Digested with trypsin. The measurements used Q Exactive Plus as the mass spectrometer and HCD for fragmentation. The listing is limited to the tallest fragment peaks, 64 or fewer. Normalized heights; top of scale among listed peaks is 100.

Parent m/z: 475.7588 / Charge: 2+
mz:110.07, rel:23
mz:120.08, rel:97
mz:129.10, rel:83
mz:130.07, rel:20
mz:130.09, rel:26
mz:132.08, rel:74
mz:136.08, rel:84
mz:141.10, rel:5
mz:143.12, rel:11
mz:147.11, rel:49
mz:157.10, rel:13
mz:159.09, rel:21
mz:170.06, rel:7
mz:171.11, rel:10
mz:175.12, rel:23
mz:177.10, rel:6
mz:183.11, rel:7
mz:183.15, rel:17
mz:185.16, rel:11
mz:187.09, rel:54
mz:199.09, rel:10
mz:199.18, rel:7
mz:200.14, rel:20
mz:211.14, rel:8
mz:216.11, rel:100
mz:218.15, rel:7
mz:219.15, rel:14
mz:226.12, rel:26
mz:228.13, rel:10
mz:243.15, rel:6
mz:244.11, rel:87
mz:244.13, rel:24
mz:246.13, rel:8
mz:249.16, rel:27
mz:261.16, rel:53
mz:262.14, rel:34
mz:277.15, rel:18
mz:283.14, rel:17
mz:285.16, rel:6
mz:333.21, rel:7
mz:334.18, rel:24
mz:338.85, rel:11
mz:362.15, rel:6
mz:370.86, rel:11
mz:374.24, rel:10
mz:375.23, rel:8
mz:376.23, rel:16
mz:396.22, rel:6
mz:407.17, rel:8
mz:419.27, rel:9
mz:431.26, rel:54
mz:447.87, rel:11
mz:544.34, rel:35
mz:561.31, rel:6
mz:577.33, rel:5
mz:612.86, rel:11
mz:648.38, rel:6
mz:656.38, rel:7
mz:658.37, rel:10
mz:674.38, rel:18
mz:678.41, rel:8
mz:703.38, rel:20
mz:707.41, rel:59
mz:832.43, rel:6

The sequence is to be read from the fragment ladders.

From precursor m/z 475.7588 and charge 2+, the neutral mass comes to 949.503 Da.

Beginning at water plus a proton (19.018), read the y ions from the C-terminus:
y1 147.11: +128.09 = K
y2 261.16: +114.05 = N
y3 374.24: +113.08 = L/I
y4 431.26: +57.02 = G
y5 544.34: +113.08 = L/I
y6 707.41: +163.07 = Y
Subtracting the last y ion from MH+: 243.10 = a gap that may be D + Q, or E + N, or G + W (this step gives no order)

The b series goes from the N-terminus, and its starting value is a proton (1.007):
b2 244.11: +243.10 = a gap that may be D + K, or D + Q, or E + N, or G + W (this step gives no order)
b3 407.17: +163.06 = Y

Putting the steps together: {243.10}YLGLNK. This is not a full sequence. Any L could be I.

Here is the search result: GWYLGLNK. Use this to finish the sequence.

The gap of 243.10 is GW, calculated 243.101.
Calculated mass 949.502 Da; observed 949.503 Da.

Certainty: 99%
Fragment assignments: 129.10 [y1-H2O], 130.09 [y1-NH3], 136.08 [imm Y], 143.12 [LG-CO internal], 147.11 [y1], 159.09 [imm W], 171.11 [LG internal], 200.14 [LN-CO internal], 216.11 [a2], 228.13 [LN internal], 243.15 [y2-H2O], 244.11 [b2], 244.13 [y2-NH3], 249.16 [YL-CO internal], 261.16 [y2], 277.15 [YL internal], 285.16 [GLN internal], 334.18 [YLG internal], 374.24 [y3], 407.17 [b3], 431.26 [y4], 544.34 [y5], 707.41 [y6]